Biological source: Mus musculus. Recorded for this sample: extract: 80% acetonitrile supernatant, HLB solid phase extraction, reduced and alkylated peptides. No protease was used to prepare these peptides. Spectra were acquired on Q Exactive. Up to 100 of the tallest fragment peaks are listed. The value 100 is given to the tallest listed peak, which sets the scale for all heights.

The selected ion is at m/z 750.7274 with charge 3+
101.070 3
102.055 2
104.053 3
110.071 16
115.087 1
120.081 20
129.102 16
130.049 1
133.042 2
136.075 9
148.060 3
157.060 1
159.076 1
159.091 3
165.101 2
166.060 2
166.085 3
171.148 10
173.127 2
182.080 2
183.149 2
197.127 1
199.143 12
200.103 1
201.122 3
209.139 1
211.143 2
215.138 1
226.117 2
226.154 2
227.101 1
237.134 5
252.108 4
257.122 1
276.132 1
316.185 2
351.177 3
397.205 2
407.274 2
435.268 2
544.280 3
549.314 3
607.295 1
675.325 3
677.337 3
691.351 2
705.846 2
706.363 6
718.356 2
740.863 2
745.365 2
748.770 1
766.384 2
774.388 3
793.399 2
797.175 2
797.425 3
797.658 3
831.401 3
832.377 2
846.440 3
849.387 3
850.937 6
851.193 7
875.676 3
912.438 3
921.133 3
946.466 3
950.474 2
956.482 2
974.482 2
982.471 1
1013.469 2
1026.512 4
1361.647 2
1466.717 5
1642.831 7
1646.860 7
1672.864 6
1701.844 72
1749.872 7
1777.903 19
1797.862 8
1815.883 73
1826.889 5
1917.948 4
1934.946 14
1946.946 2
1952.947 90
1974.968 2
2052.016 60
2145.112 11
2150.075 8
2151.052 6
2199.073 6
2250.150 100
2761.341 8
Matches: {"VVVHNPSRPWWERYQPIS": "90%"}
Error: +4.9 ppm; Share of listed intensity explained: 69%; Backbone bonds with an ion: 8 of 17; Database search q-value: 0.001; Measured neutral mass: 2249.160 Da; Residues the ladder does not order: P6-R8, P9-Q15, P16-I17
Ions assigned:
101.070	Q immonium
102.055	E immonium
110.071	H immonium
136.075	Y immonium
159.091	W immonium
171.148	a_2+
183.149	internal-PI-CO
199.143	b_2+
201.122	y_2-H2O+
209.139	internal-VH-CO
211.143	internal-PI
226.117	internal-QP
237.134	internal-VH
252.108	internal-HN
316.185	y_3+
351.177	internal-VHN
407.274	a_4+
435.268	b_4+
549.314	b_5+
1026.512	y_16++
1361.647	y_10+
1701.844	y_13+
1797.862	y_14-H2O+
1815.883	y_14+
1917.948	b_15-NH3+
1934.946	b_15+
1952.947	y_15+
2052.016	y_16+
2145.112	b_17+
2151.052	y_17+
2250.150	precursor+